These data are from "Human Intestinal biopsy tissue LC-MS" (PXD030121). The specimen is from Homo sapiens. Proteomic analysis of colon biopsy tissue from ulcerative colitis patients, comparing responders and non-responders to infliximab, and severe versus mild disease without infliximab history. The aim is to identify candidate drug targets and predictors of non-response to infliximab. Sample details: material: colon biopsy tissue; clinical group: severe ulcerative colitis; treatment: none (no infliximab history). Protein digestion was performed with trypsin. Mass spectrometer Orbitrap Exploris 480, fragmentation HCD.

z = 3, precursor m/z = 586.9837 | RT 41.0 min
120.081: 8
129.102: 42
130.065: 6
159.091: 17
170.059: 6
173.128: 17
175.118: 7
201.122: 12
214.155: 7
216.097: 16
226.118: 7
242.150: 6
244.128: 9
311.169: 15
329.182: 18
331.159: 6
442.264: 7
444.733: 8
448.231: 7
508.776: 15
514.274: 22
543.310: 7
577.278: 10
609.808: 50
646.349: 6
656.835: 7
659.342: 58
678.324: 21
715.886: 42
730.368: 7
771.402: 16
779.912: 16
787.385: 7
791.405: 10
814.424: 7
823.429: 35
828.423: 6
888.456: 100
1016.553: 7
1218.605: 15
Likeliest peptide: LSQLVSDKPLTEC[Carbamidomethyl]IR (99%)
Modified residues: carbamidomethylation on C13
Formula: C75H131N21O25S
Mass error: -3.0 ppm
Intensity explained: 79%
Bond coverage: 12 of 14
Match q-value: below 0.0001
Protein's organism: Homo sapiens
Cleavage: one end was not made by the enzyme
Annotation: a2+ = 173.128; y1+ = 175.118; b2+ = 201.122; internal QL-CO = 214.155; internal SQ = 216.097; internal QL = 242.150; internal DK = 244.128; b3-H2O+ = 311.169; b3+ = 329.182; internal SDK = 331.159; b4+ = 442.264; y7++ = 444.733; y3+ = 448.231; y8++ = 508.776; y4+ = 577.278; y10++ = 609.808; y11++ = 659.342; y5+ = 678.324; y12++ = 715.886; y13-NH3++ = 771.402; y13++ = 779.912; y6+ = 791.405; y14-H2O++ = 814.424; y14++ = 823.429; y7+ = 888.456; y8+ = 1016.553; y10+ = 1218.605